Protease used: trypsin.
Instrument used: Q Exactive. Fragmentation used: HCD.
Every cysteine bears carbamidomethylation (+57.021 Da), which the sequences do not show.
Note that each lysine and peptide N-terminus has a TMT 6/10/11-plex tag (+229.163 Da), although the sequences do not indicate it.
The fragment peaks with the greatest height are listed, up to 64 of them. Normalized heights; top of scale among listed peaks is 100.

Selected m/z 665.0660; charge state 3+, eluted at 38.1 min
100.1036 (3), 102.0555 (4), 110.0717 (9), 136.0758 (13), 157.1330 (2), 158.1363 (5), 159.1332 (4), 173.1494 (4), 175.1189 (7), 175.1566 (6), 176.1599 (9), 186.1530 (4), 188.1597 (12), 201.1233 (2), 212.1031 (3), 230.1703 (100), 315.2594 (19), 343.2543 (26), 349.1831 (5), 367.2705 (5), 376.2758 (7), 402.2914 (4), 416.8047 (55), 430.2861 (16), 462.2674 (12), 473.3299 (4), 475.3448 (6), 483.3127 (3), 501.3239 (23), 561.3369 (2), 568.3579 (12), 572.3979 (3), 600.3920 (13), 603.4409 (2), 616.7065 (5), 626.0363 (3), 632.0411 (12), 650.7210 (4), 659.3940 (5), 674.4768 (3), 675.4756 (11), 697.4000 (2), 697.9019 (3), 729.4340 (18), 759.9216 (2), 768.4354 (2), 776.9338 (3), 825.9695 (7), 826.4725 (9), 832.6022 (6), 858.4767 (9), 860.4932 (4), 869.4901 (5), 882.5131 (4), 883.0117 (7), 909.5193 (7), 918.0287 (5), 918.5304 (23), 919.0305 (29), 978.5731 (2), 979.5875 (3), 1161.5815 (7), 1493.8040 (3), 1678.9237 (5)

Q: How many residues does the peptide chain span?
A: 12 amino acid residues.

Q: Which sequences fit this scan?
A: LSAVEESTDKKV
Reliability: 99%

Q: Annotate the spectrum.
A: [(102.06, "immonium E"), (230.17, "intact tag"), (315.26, "a1"), (343.25, "b1"), (402.29, "a2"), (416.80, "y3(2+)"), (430.29, "b2"), (473.33, "a3"), (475.34, "y2"), (483.31, "b3-18"), (501.32, "b3"), (568.36, "y6(2+)"), (572.40, "a4"), (600.39, "b4"), (659.39, "parent-17(3+)"), (697.40, "y8(2+)"), (697.90, "y8(2+) iso1"), (729.43, "b5"), (759.92, "b10(2+)"), (825.97, "y11(2+)"), (826.47, "y11(2+) iso1"), (832.60, "y3"), (858.48, "b6"), (1161.58, "b9")]

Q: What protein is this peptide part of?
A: Mixed lineage kinase domain-like protein (Mlkl, Q9D2Y4), residues 461 to 472.

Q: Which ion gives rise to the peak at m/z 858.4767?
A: The identity of the m/z 858.4767 peak is b6: the first 6 residues (LSAVEE), charge 1+.